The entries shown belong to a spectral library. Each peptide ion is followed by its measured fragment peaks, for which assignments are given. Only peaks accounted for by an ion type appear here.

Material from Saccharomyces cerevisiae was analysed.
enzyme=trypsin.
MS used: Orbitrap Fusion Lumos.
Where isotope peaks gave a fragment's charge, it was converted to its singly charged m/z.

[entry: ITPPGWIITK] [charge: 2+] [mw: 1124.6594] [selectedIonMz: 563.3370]
idx|mass|Rel. Int.|Ion
1|187.144|9|a2
2|215.139|5|b2
3|248.161|3|y2
4|341.161|1|internal-PGW
5|361.245|1|y3
6|438.214|2|internal-PPGW
7|454.246|2|internal-PGWI
8|551.299|5|internal-PPGWI
9|567.328|2|internal-PGWII
10|664.383|6|internal-PPGWII
11|717.430|5|y6
12|747.420|1|b7-H2O
13|765.430|4|b7
14|814.484|40|y7
15|893.525|3|y8-H2O
16|911.537|100|y8
Reliability: 99%

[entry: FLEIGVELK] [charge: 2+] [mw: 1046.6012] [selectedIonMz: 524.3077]
idx|mass|Rel. Int.|Ion
1|233.165|90|a2
2|242.187|1|y2-H2O
3|260.197|13|y2
4|261.160|34|b2
5|286.140|7|internal-GVE
6|371.230|13|y3-H2O
7|389.240|10|y3
8|390.203|11|b3
9|399.225|9|internal-EIGV
10|488.308|4|y4
11|545.330|37|y5
12|658.414|36|y6
13|769.445|22|y7-H2O
14|787.457|100|y7
15|900.540|23|y8
Reliability: 99%